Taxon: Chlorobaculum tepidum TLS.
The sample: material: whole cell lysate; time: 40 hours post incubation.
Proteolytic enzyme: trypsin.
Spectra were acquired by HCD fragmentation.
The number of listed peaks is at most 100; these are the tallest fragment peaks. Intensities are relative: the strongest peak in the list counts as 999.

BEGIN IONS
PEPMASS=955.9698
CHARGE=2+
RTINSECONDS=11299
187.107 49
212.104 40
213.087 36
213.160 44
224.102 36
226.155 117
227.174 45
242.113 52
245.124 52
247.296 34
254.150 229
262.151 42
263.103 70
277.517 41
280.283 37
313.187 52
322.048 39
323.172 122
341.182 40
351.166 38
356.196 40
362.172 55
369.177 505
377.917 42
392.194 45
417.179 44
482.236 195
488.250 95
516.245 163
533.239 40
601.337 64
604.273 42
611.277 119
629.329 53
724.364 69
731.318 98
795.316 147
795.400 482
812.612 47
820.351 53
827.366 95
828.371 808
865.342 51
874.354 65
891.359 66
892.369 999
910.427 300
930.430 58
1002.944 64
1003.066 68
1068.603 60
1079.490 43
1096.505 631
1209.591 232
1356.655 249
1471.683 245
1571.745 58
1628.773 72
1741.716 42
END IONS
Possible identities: {"VSPGVDFIWDAIEGYSR": "confident"}
Monoisotopic mass: 1909.9210 Da
Error: +2.1 ppm
Matched intensity: 51%
Bonds covered: 12 of 16
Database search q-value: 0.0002
Protein match: Sulfide dehydrogenase, flavoprotein subunit (fccB-1, Q8KDN1)
Protein's organism: Chlorobaculum tepidum
Measured neutral mass: 1909.925 Da
Cleavage: one end was not made by the enzyme
Stretches of unproven order: V1-S2, P3-G4, G14-Y15, S16-R17
Fragment ions:
187.107 → b2
224.102 → int(SPG-H2O)
242.113 → int(SPG)
245.124 → y2-NH3
254.150 → int(PGV)
262.151 → y2
313.187 → a4
323.172 → b4-H2O
341.182 → b4
362.172 → int(VDF)
369.177 → int(PGVD)
482.236 → y4
516.245 → int(PGVDF)
611.277 → y5
629.329 → int(PGVDFI)
724.364 → y6
795.400 → y7
910.427 → y8
1096.505 → y9
1209.591 → y10
1356.655 → y11
1471.683 → y12